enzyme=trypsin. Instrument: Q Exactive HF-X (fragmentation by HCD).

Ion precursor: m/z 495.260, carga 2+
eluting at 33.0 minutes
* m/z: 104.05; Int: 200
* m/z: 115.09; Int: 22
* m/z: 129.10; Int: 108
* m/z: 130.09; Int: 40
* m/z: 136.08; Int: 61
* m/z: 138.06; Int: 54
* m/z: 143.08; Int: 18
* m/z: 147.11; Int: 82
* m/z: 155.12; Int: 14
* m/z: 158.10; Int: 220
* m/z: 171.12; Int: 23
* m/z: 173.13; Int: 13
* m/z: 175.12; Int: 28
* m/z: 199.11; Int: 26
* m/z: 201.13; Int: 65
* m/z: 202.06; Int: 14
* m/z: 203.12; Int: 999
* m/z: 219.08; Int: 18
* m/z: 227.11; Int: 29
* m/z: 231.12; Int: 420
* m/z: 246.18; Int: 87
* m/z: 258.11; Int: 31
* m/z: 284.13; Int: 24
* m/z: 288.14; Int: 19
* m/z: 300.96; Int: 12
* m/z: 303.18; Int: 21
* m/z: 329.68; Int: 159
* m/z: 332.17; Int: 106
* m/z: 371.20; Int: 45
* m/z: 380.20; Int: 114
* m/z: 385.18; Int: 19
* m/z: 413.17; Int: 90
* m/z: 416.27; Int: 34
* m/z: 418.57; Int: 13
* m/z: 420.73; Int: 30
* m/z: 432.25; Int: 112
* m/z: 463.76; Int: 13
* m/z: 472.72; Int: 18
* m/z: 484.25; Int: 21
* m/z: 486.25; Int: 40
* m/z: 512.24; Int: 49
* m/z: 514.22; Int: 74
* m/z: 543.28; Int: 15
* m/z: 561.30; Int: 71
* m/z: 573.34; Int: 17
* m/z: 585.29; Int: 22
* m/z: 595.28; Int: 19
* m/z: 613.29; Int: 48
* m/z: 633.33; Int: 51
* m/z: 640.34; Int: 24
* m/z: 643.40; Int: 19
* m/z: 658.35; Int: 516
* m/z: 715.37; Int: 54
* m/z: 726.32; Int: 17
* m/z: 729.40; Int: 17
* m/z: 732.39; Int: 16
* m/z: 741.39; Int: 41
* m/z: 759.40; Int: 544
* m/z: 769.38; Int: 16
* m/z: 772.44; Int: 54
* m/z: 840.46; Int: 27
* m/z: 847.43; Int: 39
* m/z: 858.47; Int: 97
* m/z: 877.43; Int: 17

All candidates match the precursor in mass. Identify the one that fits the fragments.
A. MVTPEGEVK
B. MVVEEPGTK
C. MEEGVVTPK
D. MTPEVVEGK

A: MVTPEGEVK.

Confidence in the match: high
Matched peaks:
mz,ion
147.11,y1 +K
246.18,y2 +V
432.25,y4 +GE
561.30,y5 +E
658.35,y6 +P
329.68,y6^2+
759.40,y7 +T
380.20,y7^2+
858.47,y8 +V
231.12,b2 +MV
332.17,b3 +T
129.10,y1-18
130.09,y1-17
543.28,y5-18
640.34,y6-18
741.39,y7-18
371.20,y7-18^2+
840.46,y8-18
420.73,y8-18^2+
726.32,b7-18
203.12,a2
486.25,p-18^2+
171.12,internal-TP-28
173.13,internal-VT-28
199.11,internal-TP
201.13,internal-VT
227.11,internal-PE
284.13,internal-PEG
385.18,internal-TPEG
413.17,internal-PEGE
512.24,internal-PEGEV
104.05,imm M